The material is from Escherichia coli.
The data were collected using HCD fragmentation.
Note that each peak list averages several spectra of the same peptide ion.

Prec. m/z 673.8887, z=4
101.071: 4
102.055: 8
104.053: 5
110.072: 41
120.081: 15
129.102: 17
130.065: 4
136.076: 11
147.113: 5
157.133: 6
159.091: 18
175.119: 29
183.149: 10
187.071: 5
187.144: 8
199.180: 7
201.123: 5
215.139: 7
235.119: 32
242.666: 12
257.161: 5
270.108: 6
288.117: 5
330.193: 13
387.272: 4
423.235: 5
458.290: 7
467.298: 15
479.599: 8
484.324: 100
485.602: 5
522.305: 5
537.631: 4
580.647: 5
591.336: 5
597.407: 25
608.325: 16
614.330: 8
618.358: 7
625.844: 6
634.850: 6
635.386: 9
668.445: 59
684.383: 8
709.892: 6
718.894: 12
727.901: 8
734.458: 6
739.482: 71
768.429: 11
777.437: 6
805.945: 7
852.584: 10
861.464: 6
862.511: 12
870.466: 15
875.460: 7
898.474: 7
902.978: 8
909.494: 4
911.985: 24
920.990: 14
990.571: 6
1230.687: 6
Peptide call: HPLKPGGIMLHSVSVGETLAAIPLVR (confidence 0.99)
Chemical formula: C122H206N34O32S | Calculated mass: 2691.5258 Da | Bond coverage: 15 of 25 | From protein: 3-deoxy-D-manno-octulosonic acid transferase (waaA, P0AC75) | Protein positions: 44-69 | Order not shown by the fragments: H1-P2, L3-H11, L24-V25
Ion assignments:
101.071: 4 none
102.055: 8 immonium E
104.053: 5 immonium M
110.072: 41 immonium H
120.081: 15 none
129.102: 17 none
130.065: 4 none
136.076: 11 none
147.113: 5 none
157.133: 6 none
159.091: 18 none
175.119: 29 y1
183.149: 10 none
187.071: 5 int(GE)
187.144: 8 int(TL-CO)
199.180: 7 none
201.123: 5 none
215.139: 7 int(TL)
235.119: 32 b2
242.666: 12 y4++
257.161: 5 y2-NH3
270.108: 6 int(GET-H2O)
288.117: 5 int(GET)
330.193: 13 b3-H2O
387.272: 4 y3
423.235: 5 none
458.290: 7 b4-H2O
467.298: 15 y4-NH3
479.599: 8 none
484.324: 100 y4
485.602: 5 b14+++
522.305: 5 none
537.631: 4 b16+++
580.647: 5 b17+++
591.336: 5 b11++
597.407: 25 y5
608.325: 16 none
614.330: 8 b18+++
618.358: 7 none
625.844: 6 b12-H2O++
634.850: 6 b12++
635.386: 9 none
668.445: 59 y6
684.383: 8 b13++
709.892: 6 none
718.894: 12 b14-H2O++
727.901: 8 b14++
734.458: 6 none
739.482: 71 y7
768.429: 11 b15-H2O++
777.437: 6 b15++
805.945: 7 b16++
852.584: 10 none
861.464: 6 b17-H2O++
862.511: 12 none
870.466: 15 b17++
875.460: 7 none
898.474: 7 none
902.978: 8 none
909.494: 4 none
911.985: 24 b18-H2O++
920.990: 14 b18++
990.571: 6 none
1230.687: 6 none